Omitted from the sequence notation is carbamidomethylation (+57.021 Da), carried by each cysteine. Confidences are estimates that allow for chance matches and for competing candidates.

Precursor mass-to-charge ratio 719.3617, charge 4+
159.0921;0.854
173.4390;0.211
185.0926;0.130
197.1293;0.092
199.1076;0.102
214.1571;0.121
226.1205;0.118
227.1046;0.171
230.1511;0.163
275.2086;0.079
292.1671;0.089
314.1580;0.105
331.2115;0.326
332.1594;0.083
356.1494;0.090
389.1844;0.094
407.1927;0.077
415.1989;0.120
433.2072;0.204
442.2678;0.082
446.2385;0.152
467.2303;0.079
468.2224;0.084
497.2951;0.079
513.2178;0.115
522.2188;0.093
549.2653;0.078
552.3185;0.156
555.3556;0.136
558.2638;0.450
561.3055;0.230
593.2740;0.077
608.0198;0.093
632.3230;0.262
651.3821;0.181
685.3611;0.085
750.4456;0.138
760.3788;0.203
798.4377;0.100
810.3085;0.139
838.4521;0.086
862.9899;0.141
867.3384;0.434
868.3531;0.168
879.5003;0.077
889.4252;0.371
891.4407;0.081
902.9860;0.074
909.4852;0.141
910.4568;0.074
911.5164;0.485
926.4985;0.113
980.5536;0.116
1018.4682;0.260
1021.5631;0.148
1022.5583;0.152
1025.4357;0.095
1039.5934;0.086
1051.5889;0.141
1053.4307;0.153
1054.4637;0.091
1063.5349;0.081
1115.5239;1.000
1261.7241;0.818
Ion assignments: Imm-W = 159.09, b2-H2O = 226.12, b2-NH3 = 227.10, y2 = 275.21, b3-H2O = 389.18, b3 = 407.19, b4 = 522.22, y4 = 552.32, internal PSFTK = 561.31, y16^3 = 608.02, y5 = 651.38, y6 = 750.45, b7 = 810.31, y15^2 = 862.99, b8 = 867.34, y7 = 879.50, y16-NH3^2 = 902.99, y16^2 = 911.52, y8 = 980.55, y9 = 1051.59, b9 = 1053.43, b19-NH3^2 = 1054.46, y11 = 1261.72
Ranking:
#1 DKYDAGCGWPSFTKPIATEVVNYKK (very high)
Formula: C131H196N32O39S
Monoisotopic mass: 2873.4058 Da
Error: +4.1 ppm
Backbone bonds with an ion: 14 of 24
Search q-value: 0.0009
From protein: Multifunctional fusion protein (msrB, D5RDT2)
Position in protein: 406-430
Taxon: Fusobacterium nucleatum
Precursor neutral mass: 2873.418 Da
Order not shown by the fragments: D1-Y3, A5-C7, S11-K14, P15-I16, N22-Y23

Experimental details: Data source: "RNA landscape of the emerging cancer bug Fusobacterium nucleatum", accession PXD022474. In terms of species, the sample is from Fusobacterium nucleatum subsp. nucleatum ATCC 23726. Sample conditions: strain: ATCC 23726. Enzyme used for proteolysis: trypsin. Precursors were fragmented using HCD; instrument: Orbitrap Fusion.